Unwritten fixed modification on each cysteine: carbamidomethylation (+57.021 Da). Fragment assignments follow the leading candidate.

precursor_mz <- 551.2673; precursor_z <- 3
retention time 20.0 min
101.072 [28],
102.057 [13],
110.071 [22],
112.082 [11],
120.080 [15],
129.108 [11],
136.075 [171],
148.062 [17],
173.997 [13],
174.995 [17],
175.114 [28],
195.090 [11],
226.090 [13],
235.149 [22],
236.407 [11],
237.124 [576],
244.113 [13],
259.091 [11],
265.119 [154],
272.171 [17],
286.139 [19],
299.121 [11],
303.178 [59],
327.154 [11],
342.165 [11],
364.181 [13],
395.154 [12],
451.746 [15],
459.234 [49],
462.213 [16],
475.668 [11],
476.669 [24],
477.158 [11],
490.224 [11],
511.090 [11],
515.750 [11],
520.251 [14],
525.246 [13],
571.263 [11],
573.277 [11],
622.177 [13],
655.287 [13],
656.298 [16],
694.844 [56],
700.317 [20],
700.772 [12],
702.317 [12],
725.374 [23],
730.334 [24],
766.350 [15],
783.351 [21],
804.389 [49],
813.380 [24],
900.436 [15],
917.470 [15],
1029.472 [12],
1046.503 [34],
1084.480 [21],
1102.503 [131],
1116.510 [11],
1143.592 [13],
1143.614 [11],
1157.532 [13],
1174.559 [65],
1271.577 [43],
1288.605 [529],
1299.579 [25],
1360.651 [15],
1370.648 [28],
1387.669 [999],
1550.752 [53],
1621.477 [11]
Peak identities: 272.171 = y2 | 917.470 = y7 | 459.234 = y7²⁺ | 1046.503 = y8 | 1174.559 = y9 | 1288.605 = y10 | 1387.669 = y11 | 1550.752 = y12 | 265.119 = b2 | 364.181 = b3 | 286.139 = y4-NH3²⁺ | 700.317 = y5-NH3 | 900.436 = y7-NH3 | 1029.472 = y8-NH3 | 1157.532 = y9-NH3 | 1271.577 = y10-NH3 | 1370.648 = y11-NH3 | 730.334 = b12-H2O²⁺ | 237.124 = a2 | 101.072 = immonium Q | 136.075 = immonium Y
ID: TYVNQESLECRPR, probability 0.99
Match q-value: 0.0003
Protein: Protein PHLOEM PROTEIN 2-LIKE A1-like (E5676_scaffold1317G00730, A0A5D3BZV6)
Protein positions: 103-115
Taxon: Cucumis melo
Stretches of unproven order: S7-R11, P12-R13

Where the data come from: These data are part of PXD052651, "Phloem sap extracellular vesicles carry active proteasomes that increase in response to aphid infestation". organism=Cucumis melo var. momordica. Sample conditions: material: phloem sap extracellular vesicles. Digestion of the proteins employed trypsin. Acquisition instrument: TripleTOF 5600.